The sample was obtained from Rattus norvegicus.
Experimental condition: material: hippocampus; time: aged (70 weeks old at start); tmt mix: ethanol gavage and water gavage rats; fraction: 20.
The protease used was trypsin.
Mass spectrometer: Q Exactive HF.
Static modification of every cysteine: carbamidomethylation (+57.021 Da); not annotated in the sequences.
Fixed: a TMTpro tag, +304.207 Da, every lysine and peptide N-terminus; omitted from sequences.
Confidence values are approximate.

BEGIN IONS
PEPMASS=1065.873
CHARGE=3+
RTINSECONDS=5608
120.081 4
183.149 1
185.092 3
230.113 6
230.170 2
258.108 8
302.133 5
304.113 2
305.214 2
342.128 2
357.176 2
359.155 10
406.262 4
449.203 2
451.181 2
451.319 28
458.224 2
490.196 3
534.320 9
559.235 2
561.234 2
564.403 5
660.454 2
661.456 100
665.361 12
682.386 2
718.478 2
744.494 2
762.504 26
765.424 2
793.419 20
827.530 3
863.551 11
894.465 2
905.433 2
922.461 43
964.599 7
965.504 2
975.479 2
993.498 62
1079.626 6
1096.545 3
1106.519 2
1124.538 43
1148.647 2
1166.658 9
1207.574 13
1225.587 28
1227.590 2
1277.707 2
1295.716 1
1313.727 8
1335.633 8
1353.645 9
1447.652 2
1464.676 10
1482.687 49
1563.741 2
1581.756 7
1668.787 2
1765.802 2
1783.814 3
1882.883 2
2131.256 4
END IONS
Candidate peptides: {"TQMQEAMTQEVSDVFSDTTTPIK": "99%"}
PTMs: only the fixed ones
Molecular formula: C124[13C]14H225N29[15N]4O48S2
Matched intensity: 95%
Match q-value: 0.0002
Protein: Vinculin (Vcl, P85972)
Precursor neutral mass: 3194.597 Da
Residues whose order the peaks leave open: none
Annotated peaks:
451.319	y1
564.403	y2
661.456	y3
762.504	y4
863.551	y5
964.599	y6
1079.626	y7
1166.658	y8
1313.727	y9
406.262	b1
534.320	b2
665.361	b3
793.419	b4
922.461	b5
993.498	b6
1124.538	b7
1225.587	b8
1353.645	b9
1482.687	b10
1581.756	b11
1668.787	b12
1783.814	b13
1882.883	b14
744.494	y4-18
1148.647	y8-18
1295.716	y9-18
905.433	b5-17
975.479	b6-18
1106.519	b7-18
1207.574	b8-18
1335.633	b9-18
1464.676	b10-18
1563.741	b11-18
1765.802	b13-18
765.424	a4
894.465	a5
965.504	a6
1096.545	a7
230.113	int(TQ)
258.108	int(QE)
302.133	int(VSD)
304.113	int(SDT)
357.176	int(QEV)
359.155	int(TQE)
449.203	int(SDVF)
451.181	int(FSDT)
458.224	int(TQEV)
490.196	int(MTQE)
120.081	immonium F
305.214	tag ion